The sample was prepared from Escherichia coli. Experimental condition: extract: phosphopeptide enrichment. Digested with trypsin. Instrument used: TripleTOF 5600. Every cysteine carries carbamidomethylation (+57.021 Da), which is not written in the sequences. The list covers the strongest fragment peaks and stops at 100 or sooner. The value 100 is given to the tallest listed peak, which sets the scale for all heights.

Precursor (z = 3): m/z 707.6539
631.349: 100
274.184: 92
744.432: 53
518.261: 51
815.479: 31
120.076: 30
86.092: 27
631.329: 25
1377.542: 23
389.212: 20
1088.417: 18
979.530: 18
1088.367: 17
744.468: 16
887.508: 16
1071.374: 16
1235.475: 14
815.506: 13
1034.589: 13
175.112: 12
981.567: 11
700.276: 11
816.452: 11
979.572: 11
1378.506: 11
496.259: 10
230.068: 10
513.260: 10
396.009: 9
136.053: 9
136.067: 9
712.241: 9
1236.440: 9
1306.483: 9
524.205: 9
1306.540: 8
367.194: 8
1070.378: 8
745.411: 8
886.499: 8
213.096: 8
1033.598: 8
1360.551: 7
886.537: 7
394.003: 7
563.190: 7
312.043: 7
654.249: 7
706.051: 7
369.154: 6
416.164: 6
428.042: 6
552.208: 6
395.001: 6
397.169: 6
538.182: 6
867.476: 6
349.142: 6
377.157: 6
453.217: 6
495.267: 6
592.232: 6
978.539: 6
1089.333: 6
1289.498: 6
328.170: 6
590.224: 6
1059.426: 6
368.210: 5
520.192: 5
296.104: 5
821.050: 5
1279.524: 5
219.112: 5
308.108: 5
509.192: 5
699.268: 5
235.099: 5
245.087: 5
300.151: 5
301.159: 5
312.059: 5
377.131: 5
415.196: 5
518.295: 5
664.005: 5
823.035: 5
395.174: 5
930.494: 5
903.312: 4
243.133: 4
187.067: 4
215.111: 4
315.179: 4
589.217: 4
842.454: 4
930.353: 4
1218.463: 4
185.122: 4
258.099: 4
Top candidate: GGDFCYSDGEFAAILEDVR
Match probability: 0.90
Chemical formula: C92H133N23O33S
Share of listed intensity explained: 35%
Bond coverage: 8 of 18
Protein's organism: Escherichia coli
Precursor neutral mass: 2119.940 Da
Order not shown by the fragments: G1-E10, V18-R19
What each peak is:
631.349  y5
274.184  y2
744.432  y6
518.261  y4
815.479  y7
389.212  y3
1088.367  b10
1306.483  b12
1070.378  b10-H2O
886.499  y8